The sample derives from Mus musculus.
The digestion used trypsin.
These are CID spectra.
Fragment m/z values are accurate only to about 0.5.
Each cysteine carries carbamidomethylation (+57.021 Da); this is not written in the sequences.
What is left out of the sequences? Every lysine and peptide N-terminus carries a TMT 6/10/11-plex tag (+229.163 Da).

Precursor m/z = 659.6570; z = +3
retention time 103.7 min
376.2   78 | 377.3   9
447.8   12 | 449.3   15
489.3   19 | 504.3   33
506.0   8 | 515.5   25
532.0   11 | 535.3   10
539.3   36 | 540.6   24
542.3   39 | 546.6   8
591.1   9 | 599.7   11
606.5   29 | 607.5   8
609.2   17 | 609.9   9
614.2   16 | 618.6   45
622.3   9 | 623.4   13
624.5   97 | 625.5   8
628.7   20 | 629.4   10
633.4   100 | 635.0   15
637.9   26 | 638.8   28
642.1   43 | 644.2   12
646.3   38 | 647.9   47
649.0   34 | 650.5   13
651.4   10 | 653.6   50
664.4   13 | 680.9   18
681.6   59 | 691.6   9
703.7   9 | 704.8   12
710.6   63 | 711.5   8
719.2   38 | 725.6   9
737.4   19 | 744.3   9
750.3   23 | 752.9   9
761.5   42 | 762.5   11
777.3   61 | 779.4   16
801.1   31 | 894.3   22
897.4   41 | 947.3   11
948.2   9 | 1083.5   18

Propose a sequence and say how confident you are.
FSASQFWDDCQK (99%)

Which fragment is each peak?
- y1, 376.2
- y2, 504.3
- y3, 664.4
- y4, 779.4
- y5, 894.3
- y5^2, 447.8
- y6^2, 540.6
- y7^2, 614.2
- y11^2, 801.1
- b3, 535.3
- b4, 622.3
- b5, 750.3
- b6, 897.4
- b6^2, 449.3
- b7, 1083.5
- b7^2, 542.3
- b10^2, 737.4
- y3-18, 646.3
- precursor-18^3, 653.6

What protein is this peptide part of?
Long-chain fatty acid transport protein 3 (Slc27a3, O88561), residues 339 to 350.

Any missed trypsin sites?
No missed sites.

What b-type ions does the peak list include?
b3, b4, b5, b6, b7 and b10.

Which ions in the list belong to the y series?
y1, y2, y3, y4, y5, y6, y7 and y11.